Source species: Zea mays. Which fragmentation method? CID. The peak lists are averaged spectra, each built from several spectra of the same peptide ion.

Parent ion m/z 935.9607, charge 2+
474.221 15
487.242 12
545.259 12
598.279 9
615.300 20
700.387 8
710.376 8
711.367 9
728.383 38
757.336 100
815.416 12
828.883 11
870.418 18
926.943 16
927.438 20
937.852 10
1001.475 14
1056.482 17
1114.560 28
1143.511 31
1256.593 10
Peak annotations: y4 = 474.221, y5 = 545.259, y7 = 757.336, y8 = 870.418, y10 = 1056.482, y11 = 1143.511, y12 = 1256.593, y16++ = 828.883, b5 = 487.242, b6 = 615.300, b7 = 728.383, b8 = 815.416, b10 = 1001.475, b11 = 1114.560, b6-NH3 = 598.279, b7-H2O = 710.376, a7 = 700.387, precursor-H2O++ = 926.943, precursor-NH3++ = 927.438
Best candidate: LTSGQQISGEIPDASPDR (prob. 0.99)
Mods: none
Theoretical neutral mass: 1869.9068 Da
Explained intensity: 95%
Order taken from the database: L1-T2, S3-Q5, G9-E10, P12-D13, S15-R18